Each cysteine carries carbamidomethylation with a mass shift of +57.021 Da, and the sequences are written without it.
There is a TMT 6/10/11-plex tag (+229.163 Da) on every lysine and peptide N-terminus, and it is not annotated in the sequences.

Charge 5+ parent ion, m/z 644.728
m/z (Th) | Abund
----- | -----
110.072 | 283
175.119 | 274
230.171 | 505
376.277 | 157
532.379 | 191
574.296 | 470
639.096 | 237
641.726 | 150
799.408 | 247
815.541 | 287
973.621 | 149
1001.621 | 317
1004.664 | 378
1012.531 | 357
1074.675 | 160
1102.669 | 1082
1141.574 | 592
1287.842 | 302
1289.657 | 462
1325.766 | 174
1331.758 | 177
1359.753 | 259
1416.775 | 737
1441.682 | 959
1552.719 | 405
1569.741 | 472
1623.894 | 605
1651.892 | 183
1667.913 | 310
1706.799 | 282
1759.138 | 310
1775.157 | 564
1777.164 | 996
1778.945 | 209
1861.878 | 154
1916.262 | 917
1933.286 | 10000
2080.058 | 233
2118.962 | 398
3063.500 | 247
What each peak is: imm. H at 110.072; y1 at 175.119; cleaved tag at 230.171; y6 at 574.296; y9 at 799.408; b3 at 815.541; a4 at 973.621; b4 at 1001.621; y11 at 1012.531; a5 at 1074.675; b5 at 1102.669; y12 at 1141.574; a7 at 1331.758; b7 at 1359.753; b8 at 1416.775; y15 at 1441.682; y16-NH3 at 1552.719; y16 at 1569.741; y17 at 1706.799; b11 at 1778.945
Match: VKEWTPCGPHQGQDEGRGPAPGSGTR, 0.99
Modified residues: only the fixed ones
Molecular formula: C131[13C]8H217N41[15N]2O43S
Intensity explained: 33%
Cleavages seen: 13 of 25
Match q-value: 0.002
From protein: Sterile alpha motif domain-containing protein 1 (SAMD1, Q6SPF0)
Organism: Homo sapiens
Order taken from the database: V1-E3, P6-C7, G12-D14, G16-R17, G18-A20, P21-T25

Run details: This sample is of Homo sapiens origin. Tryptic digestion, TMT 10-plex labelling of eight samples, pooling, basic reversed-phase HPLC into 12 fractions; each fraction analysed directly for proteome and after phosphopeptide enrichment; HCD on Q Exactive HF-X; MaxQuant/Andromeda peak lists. Sample conditions: strain: iPSC line with NKX2-1 GFP and SFTPC tdTomato reporters; material: iPSC-derived alveolar epithelial type 2 cells; genotype: doxycycline-inducible KRAS G12D in AAVS1; extract: whole proteome; tmt mix: doxycycline vs vehicle. Digest: trypsin. The peptides were measured on Q Exactive HF-X. Fragment m/z values are singly charged equivalents where a charge could be assigned, and as recorded otherwise.